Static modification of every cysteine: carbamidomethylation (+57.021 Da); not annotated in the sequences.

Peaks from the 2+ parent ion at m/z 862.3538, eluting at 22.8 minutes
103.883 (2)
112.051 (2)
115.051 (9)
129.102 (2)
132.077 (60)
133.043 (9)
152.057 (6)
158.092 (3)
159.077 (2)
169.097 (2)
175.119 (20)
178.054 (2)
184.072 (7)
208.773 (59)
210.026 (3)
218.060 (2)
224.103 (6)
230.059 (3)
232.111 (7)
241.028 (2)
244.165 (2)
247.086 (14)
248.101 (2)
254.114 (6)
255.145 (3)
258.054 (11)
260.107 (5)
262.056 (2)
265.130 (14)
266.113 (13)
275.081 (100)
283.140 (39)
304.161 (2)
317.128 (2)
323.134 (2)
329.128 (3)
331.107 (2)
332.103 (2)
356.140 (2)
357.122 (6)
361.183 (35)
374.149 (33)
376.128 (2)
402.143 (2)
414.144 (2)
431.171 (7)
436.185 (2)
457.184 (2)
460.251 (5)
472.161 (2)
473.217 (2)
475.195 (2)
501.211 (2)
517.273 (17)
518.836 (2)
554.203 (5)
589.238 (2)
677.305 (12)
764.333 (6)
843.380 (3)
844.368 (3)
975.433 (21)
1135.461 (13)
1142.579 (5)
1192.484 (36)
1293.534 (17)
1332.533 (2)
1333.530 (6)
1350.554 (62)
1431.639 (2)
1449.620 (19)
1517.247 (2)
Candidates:
- NCVGTGCNPSCGVGER, probability 99%
Elemental formula: C64H106N24O26S3 | Mass error: +3.4 ppm | Matched intensity: 64% | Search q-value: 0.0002 | Precursor neutral mass: 1722.693 Da | Stretches of unproven order: N1-C2, N8-P9
Peak assignments:
m/z 133.04: immonium C(cam)
m/z 158.09: y1-NH3+
m/z 159.08: int(GT)
m/z 175.12: y1+
m/z 218.06: int(GC)
m/z 232.11: int(CV-CO)
m/z 247.09: a2+
m/z 258.05: b2-NH3+
m/z 260.11: int(CV)
m/z 275.08: b2+
m/z 304.16: y2+
m/z 317.13: int(CVG)
m/z 332.10: int(GCN)
m/z 356.14: b3-H2O+
m/z 357.12: b3-NH3+
m/z 361.18: y3+
m/z 374.15: b3+
m/z 376.13: int(GTGC)
m/z 402.14: int(PSCG)
m/z 414.14: b4-NH3+
m/z 431.17: b4+
m/z 460.25: y4+
m/z 501.21: int(PSCGV)
m/z 517.27: y5+
m/z 589.24: b6+
m/z 677.31: y6+
m/z 764.33: y7+
m/z 843.38: y8-H2O+
m/z 844.37: y8-NH3+
m/z 975.43: y9+
m/z 1135.46: y10+
m/z 1192.48: y11+
m/z 1293.53: y12+
m/z 1332.53: y13-H2O+
m/z 1333.53: y13-NH3+
m/z 1350.55: y13+
m/z 1449.62: y14+

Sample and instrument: The origin of the sample is Macrostomum lignano. Sample conditions: strain: DV1; material: tail tissue; extract: deglycosylated. Proteins were proteolysed with trypsin. Fragmentation was carried out by HCD, with Q Exactive as the instrument.